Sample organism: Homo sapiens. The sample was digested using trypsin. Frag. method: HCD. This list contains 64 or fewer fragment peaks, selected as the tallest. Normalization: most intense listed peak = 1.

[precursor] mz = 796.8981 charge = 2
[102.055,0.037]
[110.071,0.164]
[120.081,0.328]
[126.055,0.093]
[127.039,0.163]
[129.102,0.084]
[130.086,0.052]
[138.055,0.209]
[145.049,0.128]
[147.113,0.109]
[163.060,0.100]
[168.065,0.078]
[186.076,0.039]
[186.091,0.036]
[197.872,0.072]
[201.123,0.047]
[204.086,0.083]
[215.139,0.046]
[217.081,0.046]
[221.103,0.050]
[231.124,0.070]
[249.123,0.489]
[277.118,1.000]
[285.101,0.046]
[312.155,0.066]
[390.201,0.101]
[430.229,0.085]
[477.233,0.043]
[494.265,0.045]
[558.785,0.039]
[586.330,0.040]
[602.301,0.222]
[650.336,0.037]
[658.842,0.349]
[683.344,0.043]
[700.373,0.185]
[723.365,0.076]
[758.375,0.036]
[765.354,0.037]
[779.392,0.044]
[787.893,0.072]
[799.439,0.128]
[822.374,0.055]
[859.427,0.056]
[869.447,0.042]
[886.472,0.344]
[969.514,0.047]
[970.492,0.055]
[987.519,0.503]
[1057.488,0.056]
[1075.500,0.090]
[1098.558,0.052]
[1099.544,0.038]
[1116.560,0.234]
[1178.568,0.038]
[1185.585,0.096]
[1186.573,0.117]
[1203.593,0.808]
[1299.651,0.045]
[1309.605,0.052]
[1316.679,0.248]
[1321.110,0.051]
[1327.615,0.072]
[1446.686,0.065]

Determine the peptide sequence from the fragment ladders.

The precursor appears at m/z 796.8981 with charge 2+; its neutral mass is 1591.782 Da.

y ions: C-terminus first, starting mass water plus a proton (19.018):
y1 147.113: +128.095 = K
y? 430.229: +283.116 = possibly P + W (order not shown)
y? 586.330: +156.101 = R
y? 700.373: +114.043 = N
y? 799.439: +99.066 = V
y? 886.472: +87.033 = S
y? 987.519: +101.047 = T
y? 1116.560: +129.041 = E
y? 1203.593: +87.033 = S
y? 1316.679: +113.086 = L/I
Going from the last y ion to the whole peptide (MH+): 276.11 = possibly E + F (order not shown)

With a proton (1.007) as the starting point, the b ladder from the N-terminus reads:
b2 277.118: +276.111 = possibly E + F (order not shown)
b3 390.201: +113.083 = L/I
b4 477.233: +87.032 = S
b? 1446.686: +969.453 = residues not identified by this step
Interval from the last b ion to the full peptide (MH+ less H2O): 128.09 = K

What the steps support is <gap 276.111>LSETSVNR<gap 283.116>K; they leave the rest open. Mass does not tell L from I, so L stands for either.

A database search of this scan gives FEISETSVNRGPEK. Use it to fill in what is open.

276.111 = FE (calculated 276.111)
283.116 = GPE (calculated 283.117)
Whole peptide: calculated 1591.784 Da, measured 1591.782.

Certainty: 99%
Assigned peaks: y1 +K (147.113), y4 +GPE (430.229), y5 +R (586.330), y6 +N (700.373), y7 +V (799.439), y8 +S (886.472), y9 +T (987.519), y9++ (494.265), y10 +E (1116.560), y10++ (558.785), y11 +S (1203.593), y11++ (602.301), y12 +I (1316.679), y12++ (658.842), y13++ +E (723.365), b2 +FE (277.118), b3 +I (390.201), b4 +S (477.233), b13 (1446.686), y1-H2O (129.102), y1-NH3 (130.086), y6-NH3 (683.344), y8-NH3 (869.447), y9-H2O (969.514), y9-NH3 (970.492), y10-H2O (1098.558), y10-NH3 (1099.544), y11-H2O (1185.585), y11-NH3 (1186.573), y12-NH3++ (650.336), a2 (249.123), precursor-H2O++ (787.893), int(IS) (201.123), int(SE) (217.081), immonium E (102.055), immonium F (120.081)